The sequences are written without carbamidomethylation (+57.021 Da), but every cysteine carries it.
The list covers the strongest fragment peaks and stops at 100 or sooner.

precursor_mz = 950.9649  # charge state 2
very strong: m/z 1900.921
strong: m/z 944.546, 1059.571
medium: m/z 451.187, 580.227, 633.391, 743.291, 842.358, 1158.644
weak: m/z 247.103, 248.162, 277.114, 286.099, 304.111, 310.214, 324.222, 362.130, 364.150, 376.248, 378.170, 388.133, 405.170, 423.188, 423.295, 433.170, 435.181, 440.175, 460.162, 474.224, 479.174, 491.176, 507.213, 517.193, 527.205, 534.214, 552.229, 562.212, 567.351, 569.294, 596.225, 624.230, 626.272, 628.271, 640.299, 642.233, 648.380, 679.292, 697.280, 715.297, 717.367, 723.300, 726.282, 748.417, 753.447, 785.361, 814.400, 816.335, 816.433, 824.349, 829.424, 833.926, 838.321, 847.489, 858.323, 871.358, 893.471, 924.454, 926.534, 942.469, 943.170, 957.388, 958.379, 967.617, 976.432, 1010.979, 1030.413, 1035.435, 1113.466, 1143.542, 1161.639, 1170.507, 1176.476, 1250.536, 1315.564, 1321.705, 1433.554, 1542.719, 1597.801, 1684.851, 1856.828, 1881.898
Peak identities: 304.111: b3; 364.150: int. SFE; 378.170: int. YVD; 423.188: a4; 433.170: b4-18; 451.187: b4; 507.213: int. EYVD; 552.229: a5; 562.212: b5-18; 569.294: int. PVDGTV; 580.227: b5; 633.391: y6; 715.297: a6; 717.367: y13-17^2+; 743.291: b6; 748.417: y7; 824.349: b7-18; 833.926: y15-18^2+; 842.358: b7; 847.489: y8; 926.534: y9-18; 944.546: y9; 957.388: b8; 1059.571: y10; 1158.644: y11; 1250.536: b11-18; 1321.705: y12; 1597.801: y14; 1684.851: y15; 1900.921: p
Candidate: TDSFEYVDPVDGTVTKK
Certainty: 0.99
Modified residues: none
Precursor error: +2.7 ppm
Taxon: Homo sapiens
Precursor neutral mass: 1899.915 Da
Order not shown by the fragments: T1-D2, G12-K17

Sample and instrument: The specimen is from Homo sapiens. The peptides come from proteins digested with trypsin. The peptides were measured on timsTOF Pro. The software merged each recognised isotope cluster into one peak at charge 1.